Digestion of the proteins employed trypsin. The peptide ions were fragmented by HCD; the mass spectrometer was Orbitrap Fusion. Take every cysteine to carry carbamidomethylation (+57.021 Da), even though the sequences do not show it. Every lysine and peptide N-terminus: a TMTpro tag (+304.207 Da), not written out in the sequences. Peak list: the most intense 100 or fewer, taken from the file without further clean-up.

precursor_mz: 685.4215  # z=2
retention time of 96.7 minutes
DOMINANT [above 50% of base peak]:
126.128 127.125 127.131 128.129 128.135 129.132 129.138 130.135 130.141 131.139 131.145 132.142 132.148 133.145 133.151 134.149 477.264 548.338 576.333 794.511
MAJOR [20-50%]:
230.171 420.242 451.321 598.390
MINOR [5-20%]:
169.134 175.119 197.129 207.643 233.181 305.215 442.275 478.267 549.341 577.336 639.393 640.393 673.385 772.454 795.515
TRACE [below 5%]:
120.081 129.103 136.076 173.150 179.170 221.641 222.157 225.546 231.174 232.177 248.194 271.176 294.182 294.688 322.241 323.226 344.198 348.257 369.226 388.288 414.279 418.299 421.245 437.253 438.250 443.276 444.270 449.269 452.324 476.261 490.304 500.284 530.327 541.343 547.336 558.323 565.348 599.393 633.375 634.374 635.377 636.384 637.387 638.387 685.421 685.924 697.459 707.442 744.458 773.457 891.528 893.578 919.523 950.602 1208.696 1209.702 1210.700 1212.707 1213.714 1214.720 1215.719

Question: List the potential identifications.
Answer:
1) DGVPVFK	confident, 99%

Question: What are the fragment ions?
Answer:
132.148  reporter ion
129.138  reporter ion
127.125  reporter ion
128.135  reporter ion
133.151  reporter ion
126.128  reporter ion
130.141  reporter ion
133.145  reporter ion
131.145  reporter ion
127.131  reporter ion
129.132  reporter ion
128.129  reporter ion
132.142  reporter ion
130.135  reporter ion
131.139  reporter ion
134.149  reporter ion
477.264  b2
576.333  b3
548.338  a3
794.511  y4
598.390  y2
451.321  y1
420.242  b1
305.215  whole tag
795.515  y4 13C
772.454  b5
577.336  b3 13C
197.129  VP internal
549.341  a3 13C
169.134  VP-CO internal
673.385  b4
478.267  b2 13C
599.393  y2 13C
697.459  y3
685.421  precursor 2+
950.602  y6
120.081  imm F
449.269  a2
452.324  y1 13C
744.458  a5
773.457  b5 13C
919.523  b6
344.198  PVF internal
421.245  b1 13C
558.323  b3-H2O
685.924  precursor 2+ 13C
893.578  y5
891.528  a6

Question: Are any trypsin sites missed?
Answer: None.

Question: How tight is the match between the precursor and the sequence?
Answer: Calculated m/z 685.4204 implies an error of +1.6 ppm.